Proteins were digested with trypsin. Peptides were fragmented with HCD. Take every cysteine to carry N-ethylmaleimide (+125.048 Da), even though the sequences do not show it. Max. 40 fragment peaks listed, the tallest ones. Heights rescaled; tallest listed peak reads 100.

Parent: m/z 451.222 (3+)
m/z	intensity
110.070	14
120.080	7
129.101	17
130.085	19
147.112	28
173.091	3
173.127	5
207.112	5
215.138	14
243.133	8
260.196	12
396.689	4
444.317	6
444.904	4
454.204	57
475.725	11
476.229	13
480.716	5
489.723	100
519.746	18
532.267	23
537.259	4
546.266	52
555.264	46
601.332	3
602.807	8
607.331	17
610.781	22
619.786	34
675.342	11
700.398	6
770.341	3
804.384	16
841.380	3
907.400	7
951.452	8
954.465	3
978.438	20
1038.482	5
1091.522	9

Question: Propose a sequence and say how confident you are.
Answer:
- IEASFEENREK, probability 0.99

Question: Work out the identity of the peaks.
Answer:
y1: 147.112
y5: 675.342
y6: 804.384
y7: 951.452
y7^2+: 476.229
y8: 1038.482
y8^2+: 519.746
y9^2+: 555.264
y10^2+: 619.786
b2: 243.133
y1-H2O: 129.101
y1-NH3: 130.085
y10-H2O^2+: 610.781
a2: 215.138
immonium F: 120.080
Apparently also in the isolation window: HGRGPTGEDALLK (3+, m/z 450.91): y2 260.196, y4 444.317, b9 907.400, b10 978.438, b11 1091.522